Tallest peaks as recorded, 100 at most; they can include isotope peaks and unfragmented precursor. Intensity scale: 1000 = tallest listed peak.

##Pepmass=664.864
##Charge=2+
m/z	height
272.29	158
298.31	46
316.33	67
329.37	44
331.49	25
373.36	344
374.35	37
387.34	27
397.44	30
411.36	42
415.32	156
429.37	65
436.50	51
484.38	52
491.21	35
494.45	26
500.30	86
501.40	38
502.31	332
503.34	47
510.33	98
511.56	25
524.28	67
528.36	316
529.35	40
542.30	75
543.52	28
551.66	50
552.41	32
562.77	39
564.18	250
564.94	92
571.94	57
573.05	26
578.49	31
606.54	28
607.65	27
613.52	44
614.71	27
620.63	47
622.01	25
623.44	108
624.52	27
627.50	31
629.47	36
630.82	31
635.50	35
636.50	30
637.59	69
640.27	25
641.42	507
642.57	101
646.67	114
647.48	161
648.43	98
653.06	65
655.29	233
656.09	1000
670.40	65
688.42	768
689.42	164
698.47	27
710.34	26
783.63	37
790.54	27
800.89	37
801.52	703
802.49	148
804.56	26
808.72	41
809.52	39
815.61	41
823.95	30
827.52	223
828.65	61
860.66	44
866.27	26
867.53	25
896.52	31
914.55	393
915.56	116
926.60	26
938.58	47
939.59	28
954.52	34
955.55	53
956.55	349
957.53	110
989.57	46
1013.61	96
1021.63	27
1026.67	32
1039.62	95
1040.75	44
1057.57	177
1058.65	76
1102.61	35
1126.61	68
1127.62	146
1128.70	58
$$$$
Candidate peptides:
1. VSEVIIWETPR [0.99]
PTMs: none
Formula: C61H97N15O18
Calculated monoisotopic mass: 1327.7136 Da
Bond coverage: 7 of 10
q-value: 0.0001
Precursor neutral mass: 1327.713 Da
Fragment assignments:
656.09: precursor-H2O++
688.42: y5
801.52: y6
641.42: b6
914.55: y7
956.55: b8
373.36: y3
502.31: y4
528.36: b5
827.52: b7
1057.57: b9
689.42: y5 isotope
272.29: y2
415.32: b4
802.49: y6 isotope
915.56: y7 isotope
957.53: b8 isotope
623.44: b6-H2O
642.57: b6 isotope
510.33: b5-H2O
1013.61: y8
1039.62: b9-H2O
1058.65: b9 isotope
316.33: b3
670.40: y5-H2O
828.65: b7 isotope
938.58: b8-H2O
503.34: y4 isotope
1040.75: b9-H2O isotope
529.35: b5 isotope
374.35: y3 isotope
896.52: y7-H2O
939.59: b8-H2O isotope
624.52: b6-H2O isotope
387.34: a4

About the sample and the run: The study covers Bathymodiolus thermophilus and Bathymodiolus azoricus. Sample details: material: gill tissue. Proteolysis: trypsin. Low-resolution MS/MS; allow 0.5 m/z on fragment masses.